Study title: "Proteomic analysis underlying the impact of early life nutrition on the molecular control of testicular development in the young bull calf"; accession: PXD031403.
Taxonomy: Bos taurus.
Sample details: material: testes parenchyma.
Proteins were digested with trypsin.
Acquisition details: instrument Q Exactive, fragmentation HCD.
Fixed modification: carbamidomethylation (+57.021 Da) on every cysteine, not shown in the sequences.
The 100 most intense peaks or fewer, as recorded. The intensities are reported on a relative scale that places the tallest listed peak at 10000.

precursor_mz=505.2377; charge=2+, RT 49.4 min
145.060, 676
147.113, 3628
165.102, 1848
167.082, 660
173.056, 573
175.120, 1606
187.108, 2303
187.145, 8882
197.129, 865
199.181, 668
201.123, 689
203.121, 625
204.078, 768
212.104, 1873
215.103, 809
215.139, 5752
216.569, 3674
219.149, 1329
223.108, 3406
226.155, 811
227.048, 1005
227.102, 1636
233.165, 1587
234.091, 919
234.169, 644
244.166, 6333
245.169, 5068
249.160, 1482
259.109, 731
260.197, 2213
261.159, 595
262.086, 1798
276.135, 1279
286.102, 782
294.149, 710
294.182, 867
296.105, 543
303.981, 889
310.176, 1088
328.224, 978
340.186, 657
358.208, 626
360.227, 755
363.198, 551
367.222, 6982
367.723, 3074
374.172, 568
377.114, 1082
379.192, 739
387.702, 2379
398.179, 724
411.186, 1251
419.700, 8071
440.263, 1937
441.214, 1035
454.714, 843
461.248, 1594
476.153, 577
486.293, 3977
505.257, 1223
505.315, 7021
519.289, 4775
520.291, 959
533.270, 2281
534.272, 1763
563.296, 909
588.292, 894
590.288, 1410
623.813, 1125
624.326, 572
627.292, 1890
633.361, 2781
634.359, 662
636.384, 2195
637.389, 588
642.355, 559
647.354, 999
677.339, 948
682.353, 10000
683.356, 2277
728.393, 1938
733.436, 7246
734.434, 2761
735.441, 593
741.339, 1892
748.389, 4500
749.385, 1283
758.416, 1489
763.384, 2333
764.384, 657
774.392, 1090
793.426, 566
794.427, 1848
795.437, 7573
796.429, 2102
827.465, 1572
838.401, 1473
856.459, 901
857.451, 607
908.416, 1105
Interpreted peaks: y1 (147.113) | y2 (260.197) | y4 (486.293) | y5 (633.361) | y6 (748.389) | y7 (908.416) | y7++ (454.714) | b2 (262.086) | b3 (377.114) | a2 (234.091) | y5 M+1 (634.359) | y6 M+1 (749.385)
Assignment: TCDFPEIK
Confidence in the match: probable
Elemental formula: C44H68N10O15S
Theoretical neutral mass: 1008.4586 Da
Precursor error: +2.2 ppm
Bonds covered: 6 of 7
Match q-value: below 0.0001
Protein match: Sushi domain-containing protein (LOC519737, A0A3Q1LSC6)
Protein positions: 31-38
Protein's organism: Bos taurus
Stretches of unproven order: P5-E6